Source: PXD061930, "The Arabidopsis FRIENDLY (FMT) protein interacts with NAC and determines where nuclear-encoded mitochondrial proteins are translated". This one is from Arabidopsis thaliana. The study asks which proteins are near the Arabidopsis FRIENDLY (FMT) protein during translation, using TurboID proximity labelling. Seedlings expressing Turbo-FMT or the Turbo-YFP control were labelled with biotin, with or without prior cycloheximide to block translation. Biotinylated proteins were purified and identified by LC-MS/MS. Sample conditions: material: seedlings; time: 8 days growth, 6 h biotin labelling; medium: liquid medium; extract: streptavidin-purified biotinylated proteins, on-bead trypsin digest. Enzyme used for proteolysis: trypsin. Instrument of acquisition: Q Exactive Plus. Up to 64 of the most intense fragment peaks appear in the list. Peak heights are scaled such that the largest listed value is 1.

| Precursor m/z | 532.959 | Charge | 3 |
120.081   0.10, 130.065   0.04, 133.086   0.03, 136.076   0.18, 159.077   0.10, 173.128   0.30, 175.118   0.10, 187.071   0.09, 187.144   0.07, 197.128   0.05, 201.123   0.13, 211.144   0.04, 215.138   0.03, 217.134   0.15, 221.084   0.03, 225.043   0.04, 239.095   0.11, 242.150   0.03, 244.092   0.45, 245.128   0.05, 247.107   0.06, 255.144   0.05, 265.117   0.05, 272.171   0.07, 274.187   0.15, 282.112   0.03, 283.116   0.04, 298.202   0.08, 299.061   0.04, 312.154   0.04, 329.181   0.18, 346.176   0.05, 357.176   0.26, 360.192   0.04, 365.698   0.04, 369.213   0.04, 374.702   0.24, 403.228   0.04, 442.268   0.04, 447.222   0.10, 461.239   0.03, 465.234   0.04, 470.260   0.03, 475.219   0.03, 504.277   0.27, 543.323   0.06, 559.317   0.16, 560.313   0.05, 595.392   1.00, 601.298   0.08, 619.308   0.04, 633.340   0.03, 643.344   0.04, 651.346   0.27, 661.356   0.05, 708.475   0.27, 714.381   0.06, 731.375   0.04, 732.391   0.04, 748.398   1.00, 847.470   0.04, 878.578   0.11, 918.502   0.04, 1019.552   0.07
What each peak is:
175.118: y1
274.187: y2
403.228: y3
504.277: y4
651.346: y5
748.398: y6
374.702: y6²⁺
847.470: y7
918.502: y8
1019.552: y9
201.123: b2
465.234: b4
633.340: y5-H2O
731.375: y6-NH3
365.698: y6-H2O²⁺
346.176: b3-H2O
447.222: b4-H2O
560.313: b5-H2O
661.356: b6-H2O
732.391: b7-H2O
173.128: a2
187.144: int TI-CO
197.128: int VP
215.138: int TI
217.134: int PF-CO
245.128: int PF
247.107: int YT-H2O
265.117: int YT
369.213: int TAVP
475.219: int PFTE
120.081: immonium F
136.076: immonium Y
Potential peptides:
#1 SLYTITAVPFTEVR [99%]
PTMs: none | Chemical formula: C74H117N17O22 | Calculated mass: 1595.8559 Da | Matched intensity: 51% | Backbone bonds with an ion: 11 of 13 | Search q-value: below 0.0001 | Neutral mass: 1595.855 Da | Order not fixed by the main ion series: S1-L2, Y3-T4
Apparently also in the isolation window: DAGLLPLLPR (2+, m/z 532.83): b2 187.071, b3 244.092, y2 272.171, b4 357.176, b5 470.260, y5 595.392, y6 708.475, y8 878.578